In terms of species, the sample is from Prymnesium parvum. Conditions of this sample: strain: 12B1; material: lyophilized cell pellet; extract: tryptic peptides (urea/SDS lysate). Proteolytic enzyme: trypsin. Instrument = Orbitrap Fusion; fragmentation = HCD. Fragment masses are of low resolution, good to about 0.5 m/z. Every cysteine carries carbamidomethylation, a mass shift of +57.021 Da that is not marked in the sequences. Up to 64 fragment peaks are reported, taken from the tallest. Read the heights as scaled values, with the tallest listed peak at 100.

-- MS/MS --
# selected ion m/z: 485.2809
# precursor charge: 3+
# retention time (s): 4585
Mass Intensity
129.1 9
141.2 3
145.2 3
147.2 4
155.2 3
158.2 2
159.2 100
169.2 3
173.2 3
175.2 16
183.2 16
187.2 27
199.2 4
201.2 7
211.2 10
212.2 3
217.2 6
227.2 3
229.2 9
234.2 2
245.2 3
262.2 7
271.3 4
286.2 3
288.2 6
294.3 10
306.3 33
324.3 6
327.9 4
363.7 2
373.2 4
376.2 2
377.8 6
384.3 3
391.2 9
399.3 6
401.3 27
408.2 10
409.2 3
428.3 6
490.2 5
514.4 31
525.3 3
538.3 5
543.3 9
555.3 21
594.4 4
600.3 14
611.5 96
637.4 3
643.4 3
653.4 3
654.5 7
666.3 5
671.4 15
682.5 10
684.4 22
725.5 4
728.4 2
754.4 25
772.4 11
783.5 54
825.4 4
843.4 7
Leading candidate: KGELDGATAPLLLR
Confidence in the match: 99%
Competing matches: none close
PTMs: none
Monoisotopic mass: 1452.8300 Da
Intensity explained: 50%
Bond coverage: 10 of 13
Neutral mass: 1452.821 Da
Residues whose order the peaks leave open: K1-L4
Marked peaks: 175.2 y1 | 288.2 y2 | 401.3 y3 | 201.2 y3^2 | 514.4 y4 | 611.5 y5 | 306.3 y5^2 | 682.5 y6 | 783.5 y7 | 428.3 b4 | 543.3 b5 | 600.3 b6 | 671.4 b7 | 772.4 b8 | 843.4 b9 | 594.4 y5-NH3 | 525.3 b5-H2O | 653.4 b7-H2O | 754.4 b8-H2O